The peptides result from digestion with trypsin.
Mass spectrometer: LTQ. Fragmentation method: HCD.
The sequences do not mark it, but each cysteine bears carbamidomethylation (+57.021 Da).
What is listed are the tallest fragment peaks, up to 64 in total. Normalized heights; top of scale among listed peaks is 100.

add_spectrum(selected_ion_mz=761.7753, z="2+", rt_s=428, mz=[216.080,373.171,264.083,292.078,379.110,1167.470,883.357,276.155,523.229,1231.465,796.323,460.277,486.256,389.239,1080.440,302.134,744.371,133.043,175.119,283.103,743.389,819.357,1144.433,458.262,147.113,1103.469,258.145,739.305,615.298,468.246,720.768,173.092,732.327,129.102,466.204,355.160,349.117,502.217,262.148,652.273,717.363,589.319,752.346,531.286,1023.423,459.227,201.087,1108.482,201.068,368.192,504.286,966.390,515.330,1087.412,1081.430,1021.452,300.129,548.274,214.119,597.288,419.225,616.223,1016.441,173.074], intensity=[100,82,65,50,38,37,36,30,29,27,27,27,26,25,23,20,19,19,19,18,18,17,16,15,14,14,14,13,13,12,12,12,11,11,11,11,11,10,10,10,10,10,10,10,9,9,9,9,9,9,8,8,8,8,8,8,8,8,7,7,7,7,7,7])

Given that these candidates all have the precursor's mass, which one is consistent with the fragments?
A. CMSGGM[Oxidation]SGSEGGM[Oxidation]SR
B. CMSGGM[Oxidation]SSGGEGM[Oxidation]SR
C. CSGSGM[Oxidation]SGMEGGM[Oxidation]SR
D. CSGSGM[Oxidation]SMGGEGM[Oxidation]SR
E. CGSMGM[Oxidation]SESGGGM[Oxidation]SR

A, that is, CMSGGM[Oxidation]SGSEGGM[Oxidation]SR. Matched b and y ions: 13 for A, 11 for B, 5 for C, 4 for D and 7 for E.

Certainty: 99%
Marked peaks:
175.119 → y1 +R
262.148 → y2 +S
466.204 → y4 +GM[Oxidation]
523.229 → y5 +G
652.273 → y6 +E
739.305 → y7 +S
796.323 → y8 +G
883.357 → y9 +S
1087.412 → y11 +GM[Oxidation]
1144.433 → y12 +G
1231.465 → y13 +S
292.078 → b2 +CM
379.110 → b3 +S
459.227 → y5-CH4SO
732.327 → y8-CH4SO
819.357 → y9-CH4SO
966.390 → y10-CH4SO
1080.440 → y12-CH4SO
1167.470 → y13-CH4SO
133.043 → a1
264.083 → a2
349.117 → internal SGGM[Oxidation]